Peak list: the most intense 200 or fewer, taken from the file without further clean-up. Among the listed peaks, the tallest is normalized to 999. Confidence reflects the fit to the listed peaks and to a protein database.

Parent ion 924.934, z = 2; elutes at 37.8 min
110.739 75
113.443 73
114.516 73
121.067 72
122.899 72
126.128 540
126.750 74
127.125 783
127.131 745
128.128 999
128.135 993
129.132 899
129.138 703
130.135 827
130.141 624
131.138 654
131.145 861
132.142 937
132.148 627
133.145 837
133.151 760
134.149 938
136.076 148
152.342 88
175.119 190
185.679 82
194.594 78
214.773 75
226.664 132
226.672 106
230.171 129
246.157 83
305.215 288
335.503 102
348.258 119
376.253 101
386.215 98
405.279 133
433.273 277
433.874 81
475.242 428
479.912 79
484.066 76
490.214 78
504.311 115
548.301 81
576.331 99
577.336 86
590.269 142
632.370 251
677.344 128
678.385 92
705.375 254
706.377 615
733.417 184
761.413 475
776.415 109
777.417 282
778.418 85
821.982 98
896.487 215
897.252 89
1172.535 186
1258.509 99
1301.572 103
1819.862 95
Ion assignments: 128.13 reporter, 128.14 reporter, 134.15 reporter, 132.14 reporter, 129.13 reporter, 131.15 reporter, 133.15 reporter, 130.14 reporter, 127.13 reporter, 133.15 reporter, 127.13 reporter, 129.14 reporter, 131.14 reporter, 132.15 reporter, 130.14 reporter, 126.13 reporter, 475.24 y3, 305.22 whole tag, 433.27 b1, 175.12 y1, 1172.54 y9, 590.27 y4, 405.28 a1, 677.34 b3, 1301.57 y10, 548.30 b2
Call: [TMTpro]-QDEPEQLDDWNR (99%)
PTMs: a TMTpro tag on the N-terminus
Explained intensity: 73%
Cleavages seen: 6 of 11
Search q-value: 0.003
Termini: one end was not made by the enzyme
Order not shown by the fragments: P4-D8, W10-N11

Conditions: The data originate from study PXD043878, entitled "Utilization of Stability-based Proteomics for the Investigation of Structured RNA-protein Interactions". The sample was taken from Homo sapiens. Sample details: strain: LNCaP; material: nuclear lysate. Digestion of the proteins employed trypsin. Instrument: Orbitrap Exploris 480 (fragmentation by HCD).